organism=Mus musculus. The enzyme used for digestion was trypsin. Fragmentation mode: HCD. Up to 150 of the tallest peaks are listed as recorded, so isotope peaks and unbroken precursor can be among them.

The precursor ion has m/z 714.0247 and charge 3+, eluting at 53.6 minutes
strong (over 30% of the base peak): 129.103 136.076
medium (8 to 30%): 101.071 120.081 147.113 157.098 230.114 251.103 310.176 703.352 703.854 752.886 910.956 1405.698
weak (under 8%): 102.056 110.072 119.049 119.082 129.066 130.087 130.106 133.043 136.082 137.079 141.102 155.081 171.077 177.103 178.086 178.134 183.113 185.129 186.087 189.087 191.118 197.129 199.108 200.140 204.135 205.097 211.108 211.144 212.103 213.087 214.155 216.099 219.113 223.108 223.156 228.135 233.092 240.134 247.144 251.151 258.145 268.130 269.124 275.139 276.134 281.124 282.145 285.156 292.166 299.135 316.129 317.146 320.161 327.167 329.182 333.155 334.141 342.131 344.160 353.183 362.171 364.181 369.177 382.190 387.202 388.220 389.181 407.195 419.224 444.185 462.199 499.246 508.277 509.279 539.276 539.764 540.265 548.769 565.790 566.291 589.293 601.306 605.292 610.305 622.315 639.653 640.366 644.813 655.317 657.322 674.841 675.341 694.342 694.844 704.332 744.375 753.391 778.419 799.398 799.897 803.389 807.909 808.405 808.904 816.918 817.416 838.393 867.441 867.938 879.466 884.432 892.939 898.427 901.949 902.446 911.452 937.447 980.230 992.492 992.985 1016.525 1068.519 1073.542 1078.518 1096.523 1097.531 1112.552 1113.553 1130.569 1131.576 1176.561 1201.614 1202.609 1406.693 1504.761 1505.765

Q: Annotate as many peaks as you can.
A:
| m/z | ion |
|---|---|
| 147.11 | y1 +K |
| 310.18 | y2 +Y |
| 508.28 | y4 +PT |
| 622.32 | y5 +N |
| 778.42 | y6 +R |
| 879.47 | y7 +T |
| 1016.53 | y8 +H |
| 1073.54 | y9 +G |
| 1130.57 | y10 +G |
| 565.79 | y10(2+) |
| 1201.61 | y11 +A |
| 601.31 | y11(2+) |
| 674.84 | y12(2+) +F |
| 1405.70 | y13 +G |
| 703.35 | y13(2+) |
| 1504.76 | y14 +V |
| 752.89 | y14(2+) |
| 816.92 | y15(2+) +Q |
| 867.44 | y16(2+) +T |
| 910.96 | y17(2+) +S |
| 992.49 | y18(2+) +Y |
| 157.10 | b2 +GV |
| 320.16 | b3 +Y |
| 407.20 | b4 +S |
| 130.09 | y1-NH3 |
| 605.29 | y5-NH3 |
| 1112.55 | y10-H2O |
| 1113.55 | y10-NH3 |
| 694.34 | y13-H2O(2+) |
| 744.38 | y14-NH3(2+) |
| 807.91 | y15-H2O(2+) |
| 808.41 | y15-NH3(2+) |
| 901.95 | y17-H2O(2+) |
| 389.18 | b4-H2O |
| 129.10 | a2 |
| 292.17 | a3 |
| 129.07 | int. AG |
| 171.08 | int. ST-H2O |
| 177.10 | int. GF-CO |
| 186.09 | int. AGG |
| 189.09 | int. ST |
| 191.12 | int. FA-CO |
| 199.11 | int. PT |
| 200.14 | int. QV-CO |
| 205.10 | int. GF |
| 212.10 | int. NP |
| 219.11 | int. FA |
| 223.11 | int. YS-CO |
| 228.14 | int. QV |
| 230.11 | int. TQ |
| 233.09 | int. YS-H2O |
| 251.10 | int. YS |
| 276.13 | int. GFA |
| 285.16 | int. QVG |
| 299.14 | int. STQ-H2O |
| 317.15 | int. STQ |
| 329.18 | int. TQV |
| 333.16 | int. GFAG |
| 344.16 | int. PTY-H2O |
| 362.17 | int. PTY |
| 101.07 | Imm-Q |
| 110.07 | Imm-H |
| 120.08 | Imm-F |
| 136.08 | Imm-Y |
| 130.11 | a2 isotope |
| 137.08 | Imm-Y isotope |
| 509.28 | y4 isotope |
| 566.29 | y10(2+) isotope |
| 675.34 | y12(2+) isotope |
| 694.84 | y13-H2O(2+) isotope |
| 703.85 | y13(2+) isotope |
| 753.39 | y14(2+) isotope |
| 808.90 | y15-NH3(2+) isotope |
| 817.42 | y15(2+) isotope |
| 867.94 | y16(2+) isotope |
| 902.45 | y17-H2O(2+) isotope |
| 911.45 | y17(2+) isotope |
| 1131.58 | y10 isotope |
| 1202.61 | y11 isotope |
| 1406.69 | y13 isotope |
| 1505.77 | y14 isotope |

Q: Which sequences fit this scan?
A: GVYSTQVGFAGGHTRNPTYK
Match confidence: 0.99